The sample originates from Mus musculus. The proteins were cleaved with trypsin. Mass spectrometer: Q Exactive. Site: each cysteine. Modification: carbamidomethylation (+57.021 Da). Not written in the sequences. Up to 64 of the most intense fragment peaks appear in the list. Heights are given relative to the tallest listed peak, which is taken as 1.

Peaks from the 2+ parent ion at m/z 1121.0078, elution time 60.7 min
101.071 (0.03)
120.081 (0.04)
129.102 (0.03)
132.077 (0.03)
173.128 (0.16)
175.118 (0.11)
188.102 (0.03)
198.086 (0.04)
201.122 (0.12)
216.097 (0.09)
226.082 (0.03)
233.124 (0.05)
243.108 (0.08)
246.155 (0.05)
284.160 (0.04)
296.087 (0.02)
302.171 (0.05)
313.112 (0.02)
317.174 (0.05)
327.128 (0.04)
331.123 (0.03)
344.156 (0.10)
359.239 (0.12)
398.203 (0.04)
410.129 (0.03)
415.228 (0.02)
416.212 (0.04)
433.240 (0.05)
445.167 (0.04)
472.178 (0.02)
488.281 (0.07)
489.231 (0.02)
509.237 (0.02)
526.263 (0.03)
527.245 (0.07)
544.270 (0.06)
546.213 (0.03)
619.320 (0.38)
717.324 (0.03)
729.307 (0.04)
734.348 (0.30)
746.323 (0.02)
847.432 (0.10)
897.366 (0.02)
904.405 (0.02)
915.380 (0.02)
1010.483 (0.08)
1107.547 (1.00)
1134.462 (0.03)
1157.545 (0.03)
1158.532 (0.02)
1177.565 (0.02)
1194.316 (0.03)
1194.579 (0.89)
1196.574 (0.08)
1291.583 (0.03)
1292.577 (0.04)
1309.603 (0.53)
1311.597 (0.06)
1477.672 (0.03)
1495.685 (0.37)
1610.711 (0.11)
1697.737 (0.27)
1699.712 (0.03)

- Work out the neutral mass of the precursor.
  A neutral mass of 2240.001 Da follows from (m/z − 1.00728) × 2.

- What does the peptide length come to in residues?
  Peptide length = 19 residues.

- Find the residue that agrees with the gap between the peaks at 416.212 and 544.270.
  Peak-to-peak difference 128.058; matches glutamine (Q), residue mass 128.059.

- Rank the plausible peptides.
  SLTNQSDWDSPYLDMELAR (99%)

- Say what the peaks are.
  1107.547 is y_9, 1194.579 is y_10, 1309.603 is y_11, 619.320 is y_5, 1495.685 is y_12, 734.348 is y_6, 1697.737 is y_14, 173.128 is a_2, 359.239 is y_3, 201.122 is b_2, 175.118 is y_1, 1610.711 is y_13, 847.432 is y_7, 344.156 is int(TNQ), 216.097 is int(TN), 243.108 is int(NQ), 527.245 is b_5-17, 488.281 is y_4, 544.270 is b_5, 246.155 is y_2, 302.171 is b_3, 445.167 is int(NQSD), 398.203 is b_4-18, 416.212 is b_4, 284.160 is b_3-18, 198.086 is int(TN-18), 729.307 is b_7-17, 1292.577 is y_11-17, 717.324 is y_6-17, 1477.672 is y_12-18, 188.102 is int(TN-28), 526.263 is b_5-18, 1291.583 is y_11-18, 1134.462 is b_10, 331.123 is int(QSD), 101.071 is Q immonium, 746.323 is b_7, 915.380 is b_8-17, 904.405 is y_15-18^2, 489.231 is int(PYLD), 313.112 is int(QSD-18)